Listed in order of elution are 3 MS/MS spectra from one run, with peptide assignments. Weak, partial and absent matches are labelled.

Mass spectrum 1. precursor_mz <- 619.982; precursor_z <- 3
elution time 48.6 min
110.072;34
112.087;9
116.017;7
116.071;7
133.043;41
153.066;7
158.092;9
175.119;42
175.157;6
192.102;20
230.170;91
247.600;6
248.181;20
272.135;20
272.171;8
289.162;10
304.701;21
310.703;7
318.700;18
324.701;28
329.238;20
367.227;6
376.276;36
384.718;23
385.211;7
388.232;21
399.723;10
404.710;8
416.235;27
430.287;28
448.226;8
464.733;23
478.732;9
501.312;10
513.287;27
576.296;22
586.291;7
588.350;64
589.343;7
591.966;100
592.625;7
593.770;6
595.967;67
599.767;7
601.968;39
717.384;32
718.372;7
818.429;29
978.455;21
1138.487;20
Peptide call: not identified
Measured neutral mass: 1856.924 Da

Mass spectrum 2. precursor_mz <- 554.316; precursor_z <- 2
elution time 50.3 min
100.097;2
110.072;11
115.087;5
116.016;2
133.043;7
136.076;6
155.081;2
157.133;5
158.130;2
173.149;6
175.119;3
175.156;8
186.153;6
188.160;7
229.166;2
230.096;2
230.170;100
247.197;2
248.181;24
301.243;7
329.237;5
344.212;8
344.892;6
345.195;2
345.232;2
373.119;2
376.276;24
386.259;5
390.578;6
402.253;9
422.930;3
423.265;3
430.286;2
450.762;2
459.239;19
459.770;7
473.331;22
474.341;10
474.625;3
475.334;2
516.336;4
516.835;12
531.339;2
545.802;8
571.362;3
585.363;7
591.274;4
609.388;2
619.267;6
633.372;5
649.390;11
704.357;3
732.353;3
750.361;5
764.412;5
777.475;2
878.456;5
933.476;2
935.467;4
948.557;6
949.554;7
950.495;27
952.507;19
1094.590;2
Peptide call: unidentified
Measured neutral mass: 1106.617 Da

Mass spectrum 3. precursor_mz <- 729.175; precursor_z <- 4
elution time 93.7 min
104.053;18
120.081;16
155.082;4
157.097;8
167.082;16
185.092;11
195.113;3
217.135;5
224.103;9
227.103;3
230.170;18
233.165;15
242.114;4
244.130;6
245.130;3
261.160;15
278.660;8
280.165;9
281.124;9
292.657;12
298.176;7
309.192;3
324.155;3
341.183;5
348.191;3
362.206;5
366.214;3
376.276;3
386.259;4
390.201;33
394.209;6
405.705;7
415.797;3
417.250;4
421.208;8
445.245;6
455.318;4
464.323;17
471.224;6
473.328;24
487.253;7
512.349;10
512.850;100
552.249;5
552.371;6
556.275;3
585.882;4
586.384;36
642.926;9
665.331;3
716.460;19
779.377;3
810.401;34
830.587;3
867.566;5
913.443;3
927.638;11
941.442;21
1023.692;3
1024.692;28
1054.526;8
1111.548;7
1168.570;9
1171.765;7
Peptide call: not identified
Measured neutral mass: 2912.671 Da
Some peaks fit a peptide that may have been co-isolated: (+229.16)-C(+57.02)PPPEM(+15.99)LGGPSIFIFPPK(+229.16)PK(+229.16), 4+, precursor 728.91. Ions: 376.276 [y1], 473.328 [y2], 487.253 [b2], 810.401 [b5], 830.587 [y3], 927.638 [y4], 1024.692 [y5], 1171.765 [y6]

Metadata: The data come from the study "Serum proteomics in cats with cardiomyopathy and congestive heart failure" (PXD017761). The sample was sourced from Felis catus. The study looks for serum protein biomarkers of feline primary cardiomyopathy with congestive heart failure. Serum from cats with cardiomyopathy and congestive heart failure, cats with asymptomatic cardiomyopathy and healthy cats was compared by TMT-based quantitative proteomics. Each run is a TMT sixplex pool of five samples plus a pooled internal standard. Experimental condition: material: serum. The sample was digested using trypsin. Mass spectrometer used: Q Exactive.